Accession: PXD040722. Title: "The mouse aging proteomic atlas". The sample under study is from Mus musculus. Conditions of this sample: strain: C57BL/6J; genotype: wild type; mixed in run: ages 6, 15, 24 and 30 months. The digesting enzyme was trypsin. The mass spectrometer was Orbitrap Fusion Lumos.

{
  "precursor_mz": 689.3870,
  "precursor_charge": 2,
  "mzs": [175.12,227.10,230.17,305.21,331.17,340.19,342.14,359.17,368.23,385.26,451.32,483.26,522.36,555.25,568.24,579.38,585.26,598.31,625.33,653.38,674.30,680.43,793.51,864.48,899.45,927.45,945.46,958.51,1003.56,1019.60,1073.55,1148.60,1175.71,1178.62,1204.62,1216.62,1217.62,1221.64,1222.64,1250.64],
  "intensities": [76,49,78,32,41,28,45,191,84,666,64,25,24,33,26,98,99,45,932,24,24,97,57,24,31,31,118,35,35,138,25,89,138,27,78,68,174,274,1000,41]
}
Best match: SDRPELTGAK[TMTpro] - 99%
Chemical formula: C52[13C]7H101N15[15N]2O20
Calculated mass: 1376.7584 Da
Mass error: +0.7 ppm
Source protein: Electron transfer flavoprotein subunit alpha, mitochondrial (Etfa, Q99LC5)
Taxon: Mus musculus
Measured neutral mass: 1376.759 Da
Identified fragments: y1 +K[TMTpro] 451.32 | y2 +A 522.36 | y3 +G 579.38 | y4 +T 680.43 | y5 +L 793.51 | y7 +PE 1019.60 | y8 +R 1175.71 | b3 +SDR 359.17 | b5 +PE 585.26 | b9 927.45 | b3-NH3 342.14 | b5-NH3 568.24 | a3 331.17 | a9 899.45 | internal-PEL 340.19 | tag ion 305.21